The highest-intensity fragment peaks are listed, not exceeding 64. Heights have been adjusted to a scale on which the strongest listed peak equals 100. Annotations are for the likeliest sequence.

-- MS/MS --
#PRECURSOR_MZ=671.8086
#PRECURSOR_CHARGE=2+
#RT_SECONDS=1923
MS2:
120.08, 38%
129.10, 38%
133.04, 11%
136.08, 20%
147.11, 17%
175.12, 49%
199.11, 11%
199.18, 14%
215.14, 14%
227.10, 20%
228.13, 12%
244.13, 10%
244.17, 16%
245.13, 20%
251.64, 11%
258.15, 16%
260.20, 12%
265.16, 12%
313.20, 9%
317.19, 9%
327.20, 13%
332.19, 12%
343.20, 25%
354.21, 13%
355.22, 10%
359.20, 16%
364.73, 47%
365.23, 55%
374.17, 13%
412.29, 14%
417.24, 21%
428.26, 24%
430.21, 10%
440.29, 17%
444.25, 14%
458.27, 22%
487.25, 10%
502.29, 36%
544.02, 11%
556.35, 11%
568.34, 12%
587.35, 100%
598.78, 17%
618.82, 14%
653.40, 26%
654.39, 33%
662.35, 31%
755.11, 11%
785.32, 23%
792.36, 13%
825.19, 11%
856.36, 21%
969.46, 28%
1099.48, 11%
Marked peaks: 120.08: immonium F, 136.08: immonium Y, 175.12: y1, 245.13: b2, 374.17: b3, 487.25: b4, 785.32: y6, 792.36: y7-CH4SO, 856.36: y7, 969.46: y8
Peptide matches:
#1 FPELAYM(ox)NEGR, 98%
Modified residues: oxidation on M7 | Matched intensity: 21% | Cleavages seen: 5 of 10 | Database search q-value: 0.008 | Observed mass: 1341.603 Da | Order not fixed by the main ion series: F1-P2, Y6-G10

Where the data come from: Proteins were subjected to digestion with trypsin. Instrument: LTQ Orbitrap Elite (fragmentation by HCD).